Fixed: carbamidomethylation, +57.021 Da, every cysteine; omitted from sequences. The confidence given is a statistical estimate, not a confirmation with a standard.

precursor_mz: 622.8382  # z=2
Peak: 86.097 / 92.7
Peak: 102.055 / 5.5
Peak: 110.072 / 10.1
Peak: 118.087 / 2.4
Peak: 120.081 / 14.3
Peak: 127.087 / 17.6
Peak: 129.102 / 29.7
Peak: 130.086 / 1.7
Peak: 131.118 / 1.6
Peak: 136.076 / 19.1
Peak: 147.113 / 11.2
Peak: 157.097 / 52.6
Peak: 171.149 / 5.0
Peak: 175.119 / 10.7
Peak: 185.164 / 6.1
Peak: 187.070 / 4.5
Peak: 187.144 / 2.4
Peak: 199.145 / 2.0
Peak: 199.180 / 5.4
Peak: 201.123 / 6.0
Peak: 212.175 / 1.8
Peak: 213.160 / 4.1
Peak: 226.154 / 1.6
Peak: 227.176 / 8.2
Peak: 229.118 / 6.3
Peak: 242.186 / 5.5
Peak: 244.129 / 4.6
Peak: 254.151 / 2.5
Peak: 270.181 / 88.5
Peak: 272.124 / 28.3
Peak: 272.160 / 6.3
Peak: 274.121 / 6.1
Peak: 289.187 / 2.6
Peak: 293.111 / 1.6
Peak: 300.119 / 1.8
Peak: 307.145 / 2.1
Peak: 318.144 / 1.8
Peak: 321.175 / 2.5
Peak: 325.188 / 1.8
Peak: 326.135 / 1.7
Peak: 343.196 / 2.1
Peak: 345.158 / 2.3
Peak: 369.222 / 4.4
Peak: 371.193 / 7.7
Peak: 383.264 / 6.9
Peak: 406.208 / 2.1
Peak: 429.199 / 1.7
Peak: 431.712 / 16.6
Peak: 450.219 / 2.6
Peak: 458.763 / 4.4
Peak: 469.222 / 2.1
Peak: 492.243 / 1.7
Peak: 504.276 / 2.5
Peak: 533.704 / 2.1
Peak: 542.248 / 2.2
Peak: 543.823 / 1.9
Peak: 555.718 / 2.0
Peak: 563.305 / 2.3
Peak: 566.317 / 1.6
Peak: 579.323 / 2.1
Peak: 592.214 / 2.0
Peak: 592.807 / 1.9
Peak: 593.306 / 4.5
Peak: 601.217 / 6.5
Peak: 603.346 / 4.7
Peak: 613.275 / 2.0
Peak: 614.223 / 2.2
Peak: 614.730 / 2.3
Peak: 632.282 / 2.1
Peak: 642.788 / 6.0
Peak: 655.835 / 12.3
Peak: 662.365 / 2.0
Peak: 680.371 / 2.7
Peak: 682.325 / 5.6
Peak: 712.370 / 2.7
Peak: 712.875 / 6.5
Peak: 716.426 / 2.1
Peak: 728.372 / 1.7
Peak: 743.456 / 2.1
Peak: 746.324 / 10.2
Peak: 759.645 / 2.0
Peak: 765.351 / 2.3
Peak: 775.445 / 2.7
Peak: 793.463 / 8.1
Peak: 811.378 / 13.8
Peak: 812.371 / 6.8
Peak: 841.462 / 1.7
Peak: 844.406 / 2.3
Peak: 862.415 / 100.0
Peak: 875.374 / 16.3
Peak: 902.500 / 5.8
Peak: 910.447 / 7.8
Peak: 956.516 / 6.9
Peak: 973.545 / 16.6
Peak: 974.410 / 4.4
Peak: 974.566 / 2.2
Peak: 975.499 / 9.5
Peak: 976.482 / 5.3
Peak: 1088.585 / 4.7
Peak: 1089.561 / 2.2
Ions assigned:
86.097 immonium L/I
102.055 immonium E
129.102 a1
130.086 y1-NH3
147.113 y1
157.097 b1
199.180 int. LI-CO
201.123 int. DI-CO
227.176 int. LI
229.118 int. DI
242.186 a2
270.181 b2
300.119 int. PSD
321.175 y3
383.264 b3
431.712 y8^2
450.219 y4
542.248 int. PSDIE
563.305 y5
844.406 y8-H2O
862.415 y8
975.499 y9
1088.585 y10
Ranked matches:
#1 (+43.01)-ILIPSDIESSK (99%)
Molecular formula: C54H93N13O20
Explained intensity: 54%
Bond coverage: 7 of 10
Taxon: Homo sapiens
Neutral mass: 1243.662 Da
Order not fixed by the main ion series: P4-D6

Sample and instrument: The analysed material came from Homo sapiens. Recorded for this sample: strain: U2OS; treatment: hydroxyurea; time: 24 h; extract: His10-SUMO-2 conjugate purification (denaturing). The proteins had been digested by trypsin. Peptide fragmentation: HCD.